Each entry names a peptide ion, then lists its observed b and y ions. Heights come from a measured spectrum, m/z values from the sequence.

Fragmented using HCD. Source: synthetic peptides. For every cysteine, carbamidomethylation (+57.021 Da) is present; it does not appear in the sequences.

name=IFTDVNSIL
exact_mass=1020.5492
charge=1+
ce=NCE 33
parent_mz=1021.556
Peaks
261.160=77 "b2",
362.207=35 "b3",
477.234=100 "b4",
576.303=53 "b5",
690.346=23 "b6",
777.378=33 "b7"

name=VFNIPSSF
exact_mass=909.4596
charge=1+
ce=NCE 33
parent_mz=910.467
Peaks
166.086=7 "y1",
247.144=35 "b2",
253.118=14 "y2",
340.150=6 "y3",
361.187=100 "b3",
437.203=68 "y4",
474.271=6 "b4",
550.287=4 "y5"

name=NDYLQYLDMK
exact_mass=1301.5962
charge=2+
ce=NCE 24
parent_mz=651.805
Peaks
147.113=11 "y1",
230.077=64 "b2",
278.153=23 "y2",
393.140=89 "b3",
393.180=13 "y3",
506.264=15 "y4",
537.270=9 "y8++",
634.283=14 "b5",
669.328=54 "y5",
797.386=92 "y6",
910.470=100 "y7",
1025.457=3 "b8",
1073.534=72 "y8",
1188.561=7 "y9"

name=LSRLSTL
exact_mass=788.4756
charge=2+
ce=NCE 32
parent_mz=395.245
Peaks
132.102=54 "y1",
201.123=12 "b2",
233.150=18 "y2",
357.224=29 "b3",
470.309=12 "b4",
557.341=38 "b5",
589.367=18 "y5",
658.388=54 "b6",
676.399=100 "y6"

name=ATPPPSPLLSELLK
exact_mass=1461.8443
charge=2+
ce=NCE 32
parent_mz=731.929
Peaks
147.113=4 "y1",
173.092=1 "b2",
260.197=3 "y2",
373.281=1 "y3",
456.792=5 "y8++",
548.834=8 "y10++",
589.356=2 "y5",
597.361=80 "y11++",
645.887=100 "y12++",
702.440=2 "y6",
912.576=6 "y8",
999.608=2 "y9",
1096.661=17 "y10",
1193.714=10 "y11",
1290.767=2 "y12"

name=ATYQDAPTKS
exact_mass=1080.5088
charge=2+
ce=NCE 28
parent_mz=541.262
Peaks
106.050=3 "y1",
173.092=59 "b2",
234.145=23 "y2",
335.193=7 "y3",
336.155=4 "b3",
373.688=9 "y7++",
432.245=79 "y4",
455.219=100 "y8++",
464.214=9 "b4",
488.740=4 "b9++",
503.282=41 "y5",
505.743=20 "y9++",
579.241=13 "b5",
618.309=85 "y6",
650.278=14 "b6",
746.368=63 "y7",
848.378=6 "b8",
909.431=84 "y8",
1010.479=6 "y9"

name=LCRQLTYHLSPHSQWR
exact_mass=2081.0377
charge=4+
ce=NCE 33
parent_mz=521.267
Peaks
175.119=15 "y1",
274.122=2 "b2",
279.644=7 "b4++",
336.187=2 "b5++",
357.178=23 "y5++",
358.183=1 "b8+++",
361.198=16 "y2",
383.197=26 "y9+++",
386.710=5 "b6++",
405.704=35 "y6++",
424.889=1 "b10+++",
430.223=8 "b3",
437.551=7 "y10+++",
449.220=11 "y7++",
471.234=6 "y11+++",
489.257=23 "y3",
502.926=6 "b12+++",
505.762=14 "y8++",
531.937=2 "b13+++",
536.771=31 "b8++",
558.282=26 "b4",
574.291=28 "y9++",
576.289=100 "y4",
593.313=10 "b9++",
603.648=2 "y14+++",
636.830=27 "b10++",
655.823=11 "y10++",
656.992=14 "y15+++",
671.366=11 "b5",
685.356=19 "b11++",
706.347=7 "y11++",
713.348=16 "y5",
772.413=19 "b6",
810.401=42 "y6",
897.433=41 "y7",
935.477=27 "b7",
1010.517=19 "y8",
1072.536=4 "b8"

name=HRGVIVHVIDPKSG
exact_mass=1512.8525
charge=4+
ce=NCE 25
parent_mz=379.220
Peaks
163.071=14 "y2",
267.161=18 "b7+++",
282.174=2 "b5++",
291.166=4 "y3",
300.184=10 "b8+++",
331.708=8 "b6++",
337.879=4 "b9+++",
358.203=4 "y7++",
376.221=100 "b10+++",
388.219=64 "y4",
400.238=98 "b7++",
449.772=26 "b8++",
451.270=2 "b12+++",
503.246=14 "y5",
563.341=4 "b5",
563.828=22 "b10++",
612.354=2 "b11++",
616.330=12 "y6",
662.410=26 "b6"

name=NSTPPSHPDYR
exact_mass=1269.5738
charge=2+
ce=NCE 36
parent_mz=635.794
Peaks
175.119=7 "y1",
202.082=20 "b2",
303.130=3 "b3",
338.182=100 "y2",
344.164=7 "y5++",
387.680=3 "y6++",
436.206=24 "y7++",
484.733=48 "y8++",
550.262=28 "y4",
687.321=10 "y5",
774.353=15 "y6",
871.406=52 "y7",
933.406=3 "b9",
968.458=75 "y8",
1069.506=3 "y9"

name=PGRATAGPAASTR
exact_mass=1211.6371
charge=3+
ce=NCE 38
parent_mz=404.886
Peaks
155.081=9 "b2",
175.119=22 "y1",
242.137=4 "b5++",
276.167=7 "y2",
277.656=2 "b6++",
301.666=11 "y6++",
306.167=5 "b7++",
311.183=9 "b3",
354.693=4 "b8++",
363.199=26 "y3",
382.220=3 "b4",
390.212=2 "b9++",
416.220=4 "y9++",
434.236=72 "y4",
483.267=9 "b5",
505.273=97 "y5",
554.305=9 "b6",
558.299=8 "y12++",
602.326=18 "y6",
611.326=100 "b7",
659.347=8 "y7",
730.384=2 "y8",
779.416=2 "b9"

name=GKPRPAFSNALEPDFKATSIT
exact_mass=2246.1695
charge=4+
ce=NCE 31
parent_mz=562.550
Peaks
120.066=67 "y1",
186.124=14 "b2",
233.150=4 "y2",
377.722=1 "b7++",
421.229=11 "y4",
439.278=4 "b4",
478.259=28 "b9++",
490.258=29 "y9++",
492.266=2 "y5",
513.778=100 "b10++",
543.279=2 "b15+++",
570.320=37 "b11++",
607.367=2 "b6",
620.361=4 "y6",
634.841=37 "b12++",
643.339=2 "b18+++",
683.367=2 "b13++",
740.881=3 "b14++",
747.378=13 "y14++",
754.436=3 "b7",
767.430=5 "y7",
814.415=6 "b15++",
878.462=2 "b16++",
882.457=2 "y8",
904.957=1 "y17++",
913.981=2 "b17++",
955.511=7 "b9",
964.505=2 "b18++",
979.509=15 "y9",
1008.021=5 "b19++",
1026.548=9 "b10",
1108.552=1 "y10",
1139.632=3 "b11",
1268.675=7 "b12"

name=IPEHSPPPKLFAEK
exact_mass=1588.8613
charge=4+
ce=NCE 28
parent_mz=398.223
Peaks
147.113=12 "y1",
276.155=4 "y2",
282.642=1 "b5++",
304.176=2 "y5++",
342.871=3 "y9+++",
347.193=7 "y3",
416.750=5 "y7++",
417.568=10 "y11+++",
460.582=4 "y12+++",
465.276=20 "y8++",
477.246=3 "b4",
492.269=4 "b9++",
492.933=100 "y13+++",
494.261=19 "y4",
513.803=17 "y9++",
557.319=12 "y10++",
607.345=19 "y5",
625.848=14 "y11++",
690.370=6 "y12++",
735.440=7 "y6",
832.493=19 "y7",
929.545=9 "y8",
1026.598=12 "y9",
1113.630=3 "y10"